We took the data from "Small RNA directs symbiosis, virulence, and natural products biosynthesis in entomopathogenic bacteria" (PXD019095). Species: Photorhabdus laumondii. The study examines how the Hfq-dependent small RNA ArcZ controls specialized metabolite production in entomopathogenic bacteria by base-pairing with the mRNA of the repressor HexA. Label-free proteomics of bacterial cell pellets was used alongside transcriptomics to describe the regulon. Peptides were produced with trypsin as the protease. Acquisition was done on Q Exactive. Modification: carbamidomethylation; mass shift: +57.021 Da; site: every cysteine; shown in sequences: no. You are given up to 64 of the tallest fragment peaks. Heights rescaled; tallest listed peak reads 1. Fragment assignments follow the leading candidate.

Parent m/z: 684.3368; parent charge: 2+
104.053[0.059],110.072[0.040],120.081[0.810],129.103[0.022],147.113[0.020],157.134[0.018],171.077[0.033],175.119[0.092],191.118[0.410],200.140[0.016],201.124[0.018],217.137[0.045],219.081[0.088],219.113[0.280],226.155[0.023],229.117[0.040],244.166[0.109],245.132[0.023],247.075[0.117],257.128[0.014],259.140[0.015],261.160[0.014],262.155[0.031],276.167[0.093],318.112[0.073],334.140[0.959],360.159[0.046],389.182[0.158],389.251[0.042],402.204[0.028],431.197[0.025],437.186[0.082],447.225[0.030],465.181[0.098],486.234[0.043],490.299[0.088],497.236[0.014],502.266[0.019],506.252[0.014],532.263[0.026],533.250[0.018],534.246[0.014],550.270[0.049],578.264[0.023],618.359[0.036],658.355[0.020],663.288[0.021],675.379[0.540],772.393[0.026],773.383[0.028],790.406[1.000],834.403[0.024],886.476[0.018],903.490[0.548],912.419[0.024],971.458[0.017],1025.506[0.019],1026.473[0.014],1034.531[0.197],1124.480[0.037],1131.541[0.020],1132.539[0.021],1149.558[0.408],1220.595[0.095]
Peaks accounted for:
- 175.119: y1
- 276.167: y2
- 389.251: y3
- 490.299: y4
- 618.359: y5
- 675.379: y6
- 790.406: y7
- 903.490: y8
- 1034.531: y9
- 1149.558: y10
- 1220.595: y11
- 219.113: b2
- 334.140: b3
- 465.181: b4
- 578.264: b5
- 259.140: y2-NH3
- 658.355: y6-NH3
- 772.393: y7-H2O
- 773.383: y7-NH3
- 1131.541: y10-H2O
- 1132.539: y10-NH3
- 191.118: a2
- 437.186: a4
- 550.270: a5
- 201.124: internal ID-CO
- 217.137: internal MI-CO
- 219.081: internal DM-CO
- 229.117: internal ID
- 245.132: internal MI
- 247.075: internal DM
- 318.112: internal ADM
- 360.159: internal DMI
- 431.197: internal ADMI
- 104.053: M immonium
- 120.081: F immonium
Suggested sequence: FADMIDGQTITR
Est. probability: 99%
Modified residues: none | Calculated mass: 1366.6551 Da | Mass error: +2.9 ppm | Bond coverage: 11 of 11 | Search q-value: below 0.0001 | Neutral mass: 1366.659 Da